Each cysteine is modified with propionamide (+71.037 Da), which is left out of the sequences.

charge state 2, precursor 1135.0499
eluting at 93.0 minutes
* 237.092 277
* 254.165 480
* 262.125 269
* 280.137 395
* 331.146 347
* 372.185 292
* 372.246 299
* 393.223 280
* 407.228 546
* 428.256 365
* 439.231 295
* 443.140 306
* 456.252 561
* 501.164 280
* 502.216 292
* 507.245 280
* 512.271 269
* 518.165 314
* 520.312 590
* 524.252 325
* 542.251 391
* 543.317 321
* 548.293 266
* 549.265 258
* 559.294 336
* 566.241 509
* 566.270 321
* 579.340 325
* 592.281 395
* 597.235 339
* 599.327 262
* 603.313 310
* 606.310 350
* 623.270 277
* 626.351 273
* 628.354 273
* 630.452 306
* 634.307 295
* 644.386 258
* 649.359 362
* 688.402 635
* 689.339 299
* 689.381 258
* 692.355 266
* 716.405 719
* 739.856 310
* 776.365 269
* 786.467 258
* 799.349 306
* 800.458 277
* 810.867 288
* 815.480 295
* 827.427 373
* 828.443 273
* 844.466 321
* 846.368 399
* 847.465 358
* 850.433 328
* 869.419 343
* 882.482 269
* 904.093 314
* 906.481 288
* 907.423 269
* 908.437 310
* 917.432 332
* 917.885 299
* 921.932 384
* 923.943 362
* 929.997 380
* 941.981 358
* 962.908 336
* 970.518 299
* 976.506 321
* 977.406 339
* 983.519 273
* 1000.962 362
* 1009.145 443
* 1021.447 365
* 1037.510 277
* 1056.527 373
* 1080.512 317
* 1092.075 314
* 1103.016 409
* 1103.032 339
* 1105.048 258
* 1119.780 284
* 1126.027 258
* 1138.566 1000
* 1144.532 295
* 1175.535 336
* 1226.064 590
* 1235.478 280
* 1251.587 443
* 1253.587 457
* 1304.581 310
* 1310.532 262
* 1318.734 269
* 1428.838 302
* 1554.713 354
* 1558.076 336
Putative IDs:
#1 LGDGLFLQCCEEVAELYPK - 0.90
Mods: only the fixed ones
Error: +2.0 ppm
Bond coverage: 8 of 18
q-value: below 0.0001
Protein match: Isocitrate dehydrogenase [NAD] subunit beta, mitochondrial (IDH3B, O43837)
Protein positions: 224-242
Residues the ladder does not order: L1-L5, C10-A14, Y17-K19
Fragment assignments:
ion	m/z
y3	407.228
y4	520.312
y5	649.359
y10	1251.587
y14++	907.423
b5	456.252
b6	603.313
b7	716.405
b8	844.466
b8-NH3	827.427
b10-NH3	1175.535
b11-NH3	1304.581
a7	688.402
precursor-H2O++	1126.027

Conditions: organism=Homo sapiens. The sample: material: cerebral cortex; clinical group: chronic traumatic encephalopathy; extract: sarkosyl-insoluble fraction. Protease for the digest: trypsin. Instrument = timsTOF Pro.